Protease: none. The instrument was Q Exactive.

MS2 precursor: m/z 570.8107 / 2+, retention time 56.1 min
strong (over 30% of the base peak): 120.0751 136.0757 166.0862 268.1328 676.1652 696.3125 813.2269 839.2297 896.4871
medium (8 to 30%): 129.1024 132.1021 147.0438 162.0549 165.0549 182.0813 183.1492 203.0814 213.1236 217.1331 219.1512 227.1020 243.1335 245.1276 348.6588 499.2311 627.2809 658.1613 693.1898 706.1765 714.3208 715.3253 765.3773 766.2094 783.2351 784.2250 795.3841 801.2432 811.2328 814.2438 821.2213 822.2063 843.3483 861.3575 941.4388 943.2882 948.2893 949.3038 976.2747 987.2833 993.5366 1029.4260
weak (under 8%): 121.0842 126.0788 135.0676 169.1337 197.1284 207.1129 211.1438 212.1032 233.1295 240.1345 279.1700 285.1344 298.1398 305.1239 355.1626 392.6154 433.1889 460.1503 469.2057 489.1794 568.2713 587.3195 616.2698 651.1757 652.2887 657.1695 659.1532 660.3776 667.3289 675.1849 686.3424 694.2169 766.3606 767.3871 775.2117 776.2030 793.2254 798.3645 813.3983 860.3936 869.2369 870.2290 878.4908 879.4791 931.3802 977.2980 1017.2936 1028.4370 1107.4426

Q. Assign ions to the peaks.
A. 182.0813 (y1), 686.3424 (y5), 896.4871 (y7), 993.5366 (y8), 245.1276 (b2), 217.1331 (a2), 136.0757 (imm Y)

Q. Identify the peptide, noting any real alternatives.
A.
#1 FPPLFTQKY: 0.95

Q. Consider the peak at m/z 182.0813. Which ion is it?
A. The peak at m/z 182.0813 comes from y1, that is, the last residue (Y), charge 1+.